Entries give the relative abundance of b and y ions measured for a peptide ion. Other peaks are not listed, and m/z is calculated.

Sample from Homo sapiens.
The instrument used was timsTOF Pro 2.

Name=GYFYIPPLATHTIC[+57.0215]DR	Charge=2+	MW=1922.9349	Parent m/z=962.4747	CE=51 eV
Product m/z	abundance	label
290.15	65	y2
368.16	70	b3
531.22	100	b4
563.26	58	y4
801.37	70	y6
838.41	85	b7
902.41	47	y7
973.45	32	y8
1086.54	46	y9
1183.59	38	y10
1280.64	48	y11
1393.73	30	y12
$$$$

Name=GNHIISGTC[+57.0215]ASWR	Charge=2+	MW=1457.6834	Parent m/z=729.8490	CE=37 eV
Product m/z	abundance	label
309.13	32	b3
422.21	100	b4
535.30	16	b5
780.35	28	y6
837.37	52	y7
924.40	44	y8
1037.48	45	y9
1150.57	22	y10
$$$$

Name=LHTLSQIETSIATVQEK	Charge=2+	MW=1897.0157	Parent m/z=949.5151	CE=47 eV
Product m/z	abundance	label
352.20	54	b3
503.28	97	y4
552.31	32	b5
604.33	43	y5
675.37	43	y6
680.37	60	b6
793.46	25	b7
922.50	57	b8
976.53	100	y9
1023.55	21	b9
1105.57	37	y10
1218.66	33	y11
1294.70	51	b12
$$$$

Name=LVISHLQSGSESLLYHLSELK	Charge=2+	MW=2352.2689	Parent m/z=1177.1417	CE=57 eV
Product m/z	abundance	label
550.33	79	b5
663.42	70	b6
791.48	76	b7
878.51	100	b8
1151.61	87	b11
1351.72	57	b13
$$$$

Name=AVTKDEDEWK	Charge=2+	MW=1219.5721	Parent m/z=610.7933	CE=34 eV
Product m/z	abundance	label
333.19	26	y2
462.23	8	y3
515.28	25	b5
577.26	53	y4
644.33	31	b6
706.30	70	y5
759.35	28	b7
821.33	100	y6
888.39	29	b8
949.43	31	y7
1050.47	21	y8
1149.54	7	y9
$$$$

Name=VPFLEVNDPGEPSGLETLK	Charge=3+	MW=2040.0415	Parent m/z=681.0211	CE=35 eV
Product m/z	abundance	label
422.74	100	y8++
457.28	43	b4
487.26	79	y9++
490.29	46	y4
586.32	35	b5
603.37	27	y5
660.39	51	y6
685.39	47	b6
747.42	56	y7
799.43	47	b7
844.48	49	y8
914.46	36	b8
973.52	45	y9
$$$$